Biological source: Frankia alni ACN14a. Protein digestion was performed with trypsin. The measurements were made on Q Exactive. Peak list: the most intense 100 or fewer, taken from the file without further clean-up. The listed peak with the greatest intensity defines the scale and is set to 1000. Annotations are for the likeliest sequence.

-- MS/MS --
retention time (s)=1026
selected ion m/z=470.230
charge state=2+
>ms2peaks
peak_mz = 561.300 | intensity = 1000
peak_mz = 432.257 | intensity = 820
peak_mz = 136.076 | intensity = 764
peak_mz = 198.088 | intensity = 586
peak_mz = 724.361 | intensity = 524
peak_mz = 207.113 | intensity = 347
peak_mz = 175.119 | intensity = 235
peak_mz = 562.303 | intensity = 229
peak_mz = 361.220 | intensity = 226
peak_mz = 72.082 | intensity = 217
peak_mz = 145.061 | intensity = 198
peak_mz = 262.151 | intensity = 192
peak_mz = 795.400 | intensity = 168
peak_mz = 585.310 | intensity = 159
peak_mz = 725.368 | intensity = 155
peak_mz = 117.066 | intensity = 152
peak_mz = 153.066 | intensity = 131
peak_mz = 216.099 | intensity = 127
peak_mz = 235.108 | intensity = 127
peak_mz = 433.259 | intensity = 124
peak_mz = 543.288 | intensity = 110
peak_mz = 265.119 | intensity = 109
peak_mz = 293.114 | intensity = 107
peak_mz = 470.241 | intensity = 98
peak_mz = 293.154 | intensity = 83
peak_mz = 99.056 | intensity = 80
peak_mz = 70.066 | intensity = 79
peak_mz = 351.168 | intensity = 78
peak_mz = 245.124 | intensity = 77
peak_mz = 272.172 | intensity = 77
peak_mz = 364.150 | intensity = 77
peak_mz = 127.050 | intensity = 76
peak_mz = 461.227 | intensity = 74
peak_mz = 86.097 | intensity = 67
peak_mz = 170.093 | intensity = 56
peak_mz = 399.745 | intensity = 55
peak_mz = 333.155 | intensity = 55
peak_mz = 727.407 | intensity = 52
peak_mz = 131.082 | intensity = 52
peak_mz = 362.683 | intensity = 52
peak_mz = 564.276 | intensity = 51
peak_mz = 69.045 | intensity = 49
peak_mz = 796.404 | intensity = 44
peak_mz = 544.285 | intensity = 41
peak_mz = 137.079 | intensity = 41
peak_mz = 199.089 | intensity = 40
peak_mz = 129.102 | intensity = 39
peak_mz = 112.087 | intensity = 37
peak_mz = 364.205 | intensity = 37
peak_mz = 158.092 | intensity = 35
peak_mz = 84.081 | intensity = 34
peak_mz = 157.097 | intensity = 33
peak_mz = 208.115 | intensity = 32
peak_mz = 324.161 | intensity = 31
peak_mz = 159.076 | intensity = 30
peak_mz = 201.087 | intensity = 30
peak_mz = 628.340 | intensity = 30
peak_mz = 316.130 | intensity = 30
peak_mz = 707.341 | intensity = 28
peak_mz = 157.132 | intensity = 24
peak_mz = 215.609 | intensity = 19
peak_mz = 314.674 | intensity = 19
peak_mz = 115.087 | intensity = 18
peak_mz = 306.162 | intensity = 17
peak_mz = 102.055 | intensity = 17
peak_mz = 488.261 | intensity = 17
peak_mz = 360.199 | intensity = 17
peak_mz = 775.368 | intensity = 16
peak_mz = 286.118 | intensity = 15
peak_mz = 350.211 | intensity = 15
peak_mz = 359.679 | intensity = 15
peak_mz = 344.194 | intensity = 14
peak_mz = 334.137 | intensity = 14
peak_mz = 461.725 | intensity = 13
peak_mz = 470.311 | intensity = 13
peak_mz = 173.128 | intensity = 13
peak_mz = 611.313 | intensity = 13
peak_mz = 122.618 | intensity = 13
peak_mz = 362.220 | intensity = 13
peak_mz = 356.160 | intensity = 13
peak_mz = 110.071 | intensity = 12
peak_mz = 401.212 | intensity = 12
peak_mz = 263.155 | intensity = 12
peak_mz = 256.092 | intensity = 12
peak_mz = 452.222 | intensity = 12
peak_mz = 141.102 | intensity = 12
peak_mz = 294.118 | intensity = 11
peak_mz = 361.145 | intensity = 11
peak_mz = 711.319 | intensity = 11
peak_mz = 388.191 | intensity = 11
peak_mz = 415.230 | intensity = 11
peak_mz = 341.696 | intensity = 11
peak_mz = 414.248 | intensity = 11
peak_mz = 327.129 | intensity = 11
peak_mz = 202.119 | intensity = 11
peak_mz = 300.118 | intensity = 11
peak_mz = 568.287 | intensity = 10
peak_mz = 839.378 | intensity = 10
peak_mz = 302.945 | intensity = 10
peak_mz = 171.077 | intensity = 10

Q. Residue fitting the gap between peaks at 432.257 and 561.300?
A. The peaks are 129.043 apart, matching glutamate (E) with residue mass 129.043.

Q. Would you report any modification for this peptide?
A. No, none to report.

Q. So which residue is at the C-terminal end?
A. Residue: arginine (R).

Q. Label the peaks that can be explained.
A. {"175.119": "y1", "262.151": "y2", "361.220": "y3", "432.257": "y4", "561.300": "y5", "724.361": "y6", "362.683": "y6^2", "795.400": "y7", "145.061": "b2", "216.099": "b3", "158.092": "y1-17", "245.124": "y2-17", "344.194": "y3-17", "414.248": "y4-18", "415.230": "y4-17", "543.288": "y5-18", "707.341": "y6-17", "127.050": "b2-18", "198.088": "b3-18", "117.066": "a2", "461.227": "prec-18^2", "131.082": "SA-28 internal", "159.076": "SA internal", "201.087": "EA internal", "207.113": "AY-28 internal", "235.108": "AY internal", "265.119": "YE-28 internal", "293.114": "YE internal", "364.150": "AYE internal", "72.082": "V immonium", "102.055": "E immonium", "112.087": "R-17 immonium", "136.076": "Y immonium", "137.079": "Y immonium 13C", "199.089": "b3-18 13C", "208.115": "AY-28 internal 13C", "263.155": "y2 13C", "294.118": "YE internal 13C", "362.220": "y3 13C", "433.259": "y4 13C", "461.725": "prec-18^2 13C", "562.303": "y5 13C", "725.368": "y6 13C", "796.404": "y7 13C"}

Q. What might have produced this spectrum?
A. GSAYEAVSR
Confidence in the match: 0.99
Close rivals: none close

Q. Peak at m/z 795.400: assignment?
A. That peak, m/z 795.400, is y7: the last 7 residues (AYEAVSR), charge 1+.

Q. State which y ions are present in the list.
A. y1, y2, y3, y4, y5, y6 and y7.

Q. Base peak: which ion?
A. m/z 561.300, ion y5, the last 5 residues (EAVSR), charge 1+.

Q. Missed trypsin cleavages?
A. The peptide contains none.